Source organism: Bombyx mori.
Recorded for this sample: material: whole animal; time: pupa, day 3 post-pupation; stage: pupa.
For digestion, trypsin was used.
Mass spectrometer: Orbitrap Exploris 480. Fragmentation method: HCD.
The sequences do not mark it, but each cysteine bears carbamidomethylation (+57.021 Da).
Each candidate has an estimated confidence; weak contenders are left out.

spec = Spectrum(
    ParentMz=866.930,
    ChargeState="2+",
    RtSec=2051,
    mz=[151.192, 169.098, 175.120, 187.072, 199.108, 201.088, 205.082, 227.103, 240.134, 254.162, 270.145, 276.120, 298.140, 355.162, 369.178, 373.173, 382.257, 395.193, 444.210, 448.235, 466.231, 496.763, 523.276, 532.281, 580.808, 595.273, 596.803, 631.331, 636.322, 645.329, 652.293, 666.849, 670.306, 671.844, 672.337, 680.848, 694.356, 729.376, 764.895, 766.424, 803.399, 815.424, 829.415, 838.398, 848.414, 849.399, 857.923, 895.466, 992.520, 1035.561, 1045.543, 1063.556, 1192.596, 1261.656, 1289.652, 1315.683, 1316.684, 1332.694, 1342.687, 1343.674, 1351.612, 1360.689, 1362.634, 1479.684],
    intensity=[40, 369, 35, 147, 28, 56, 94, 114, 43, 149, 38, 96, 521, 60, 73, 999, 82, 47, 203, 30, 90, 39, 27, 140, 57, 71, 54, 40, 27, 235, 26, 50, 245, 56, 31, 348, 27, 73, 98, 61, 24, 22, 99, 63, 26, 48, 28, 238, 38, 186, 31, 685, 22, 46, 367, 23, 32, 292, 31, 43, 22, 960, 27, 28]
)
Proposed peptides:
#1 RPKPGTEEPAPEAPAEG [99%]
Modified residues: none; Explained intensity: 94%; Backbone bonds with an ion: 12 of 16; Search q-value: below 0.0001; Source protein: Myosin light chain alkali (A0A8R2QXX4); Species: Bombyx mori; Measured neutral mass: 1731.845 Da
Peak assignments:
| m/z | ion |
|---|---|
| 169.098 | PA internal |
| 187.072 | y2-H2O |
| 199.108 | EP-CO internal |
| 201.088 | EA internal |
| 205.082 | y2 |
| 227.103 | EP internal |
| 240.134 | APA internal |
| 254.162 | b2 |
| 276.120 | y3 |
| 298.140 | EPA internal |
| 355.162 | y4-H2O |
| 369.178 | APEA internal |
| 373.173 | y4 |
| 382.257 | b3 |
| 395.193 | EPAP internal |
| 444.210 | y5 |
| 448.235 | b8^2+ |
| 466.231 | PAPEA internal |
| 496.763 | b9^2+ |
| 523.276 | b10-H2O^2+ |
| 532.281 | b10^2+ |
| 580.808 | b11^2+ |
| 595.273 | PEAPAE internal |
| 636.322 | b12-H2O^2+ |
| 645.329 | b12^2+ |
| 652.293 | y7-H2O |
| 670.306 | y7 |
| 671.844 | b13-H2O^2+ |
| 672.337 | b13-NH3^2+ |
| 680.848 | b13^2+ |
| 729.376 | b14^2+ |
| 764.895 | b15^2+ |
| 766.424 | b7 |
| 829.415 | b16^2+ |
| 838.398 | y9 |
| 857.923 | precursor-H2O^2+ |
| 895.466 | b8 |
| 992.520 | b9 |
| 1035.561 | a10 |
| 1045.543 | b10-H2O |
| 1063.556 | b10 |
| 1261.656 | a12 |
| 1289.652 | b12 |
| 1332.694 | a13 |
| 1342.687 | b13-H2O |
| 1343.674 | b13-NH3 |
| 1351.612 | y14 |
| 1360.689 | b13 |